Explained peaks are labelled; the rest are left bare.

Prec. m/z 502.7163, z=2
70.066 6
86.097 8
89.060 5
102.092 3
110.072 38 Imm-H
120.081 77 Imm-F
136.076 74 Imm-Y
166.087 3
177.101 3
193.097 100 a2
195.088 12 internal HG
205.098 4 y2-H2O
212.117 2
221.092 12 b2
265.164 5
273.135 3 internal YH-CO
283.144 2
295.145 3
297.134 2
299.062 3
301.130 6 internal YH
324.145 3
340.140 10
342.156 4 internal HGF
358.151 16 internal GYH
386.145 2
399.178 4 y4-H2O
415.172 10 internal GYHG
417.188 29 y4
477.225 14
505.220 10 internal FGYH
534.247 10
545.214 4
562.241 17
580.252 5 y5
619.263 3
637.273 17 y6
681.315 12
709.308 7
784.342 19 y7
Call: GYFGYHGFG, 0.99
Theoretical neutral mass: 1003.4188 Da
Error: -0.8 ppm
Explained intensity: 78%
Bond coverage: 4 of 8
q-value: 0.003
Source protein: Enamelin (ENAM, Q9NRM1)
Location: 201-209
Measured neutral mass: 1003.418 Da
Order not shown by the fragments: G1-Y2, H6-G9

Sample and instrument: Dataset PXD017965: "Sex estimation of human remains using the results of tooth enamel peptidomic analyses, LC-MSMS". Sample from Homo sapiens. Sample details: material: tooth enamel (archaeological remains). No protease digestion was performed before the peptides were measured. Acquired on Q Exactive.